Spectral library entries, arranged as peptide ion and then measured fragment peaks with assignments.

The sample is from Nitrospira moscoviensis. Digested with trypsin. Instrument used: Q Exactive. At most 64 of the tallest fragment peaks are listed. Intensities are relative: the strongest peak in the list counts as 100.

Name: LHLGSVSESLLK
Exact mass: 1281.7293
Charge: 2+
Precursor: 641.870
• 96.1466 — 7;
• 101.0707 — 12;
• 110.0710 — 45 imm. H;
• 117.5956 — 7;
• 120.0810 — 18;
• 129.1014 — 31 y1-H2O+;
• 130.0855 — 12 y1-NH3+;
• 136.0748 — 13;
• 141.3214 — 7;
• 146.1153 — 6;
• 147.1119 — 22 y1+;
• 153.5919 — 6;
• 158.0916 — 11;
• 166.0608 — 32;
• 175.1183 — 34;
• 180.9302 — 7;
• 201.1234 — 7;
• 209.0528 — 8;
• 216.1240 — 6;
• 217.0809 — 8;
• 220.0231 — 6;
• 223.1539 — 22 a2+;
• 234.1231 — 28;
• 235.1192 — 10;
• 251.1491 — 100 b2+;
• 258.1074 — 24;
• 260.1968 — 8 y2+;
• 328.1842 — 8;
• 364.2339 — 17 b3+;
• 371.1883 — 7;
• 460.3108 — 11 y4+;
• 464.2542 — 10;
• 482.2674 — 21;
• 510.2375 — 8;
• 523.9536 — 7;
• 585.3203 — 11 y11++;
• 625.3149 — 9;
• 745.3865 — 11;
• 779.4723 — 15;
• 838.6303 — 8;
• 844.4514 — 12;
• 866.3705 — 11;
• 919.4954 — 21 y9+;
• 957.5261 — 8;
• 1011.6912 — 8;
• 1032.5742 — 21 y10+;
• 1319.9153 — 8
Assignment confidence: firm

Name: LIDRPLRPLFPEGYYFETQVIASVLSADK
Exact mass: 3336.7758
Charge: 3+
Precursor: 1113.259
• 230.1125 — 19 internal TQ;
• 254.1483 — 21;
• 262.1376 — 60 y2+;
• 288.2023 — 13;
• 333.1748 — 41 y3+;
• 353.2163 — 14;
• 360.1545 — 13;
• 420.2073 — 100 y4+;
• 498.3030 — 21 b4+;
• 533.2914 — 64 y5+;
• 551.2535 — 19;
• 597.3770 — 14;
• 632.3595 — 18 y6+;
• 719.3890 — 36 y7+;
• 724.4233 — 24 b12++;
• 724.9232 — 34 b12++ M+1;
• 730.7193 — 18;
• 736.7209 — 20;
• 758.4165 — 13;
• 779.3787 — 16;
• 790.4304 — 39 y8+;
• 834.4619 — 32 b14++;
• 903.5042 — 26 y9+;
• 915.9969 — 64 b15++;
• 933.4769 — 16;
• 989.5283 — 48 b16++;
• 999.5243 — 17;
• 1045.5559 — 14;
• 1046.5560 — 16;
• 1054.0499 — 68 b17++;
• 1095.5746 — 19 b18-H2O++;
• 1104.5735 — 27 b18++;
• 1107.5935 — 21 precursor-NH3+++;
• 1107.9122 — 24;
• 1114.9026 — 28;
• 1154.6046 — 17;
• 1160.5875 — 12;
• 1168.6053 — 79 b19++;
• 1201.6609 — 25;
• 1204.1392 — 37;
• 1204.6520 — 61;
• 1205.1343 — 40;
• 1205.6866 — 27;
• 1218.1398 — 54 b20++;
• 1218.6385 — 92 b20++ M+1;
• 1260.6729 — 17;
• 1274.6978 — 21;
• 1275.1787 — 52;
• 1296.6981 — 14;
• 1310.2131 — 25;
• 1342.7017 — 13;
• 1344.7092 — 31 b23-H2O++;
• 1353.7163 — 29 b23++;
• 1389.2366 — 32;
• 1394.7288 — 14 b24-NH3++;
• 1403.2499 — 24 b24++;
• 1445.7767 — 15;
• 1460.2798 — 34;
• 1503.7969 — 21;
• 1504.3280 — 19;
• 1504.7771 — 14;
• 1539.3240 — 18;
• 1596.3405 — 25 b28++;
• 1605.8361 — 14
Assignment confidence: firm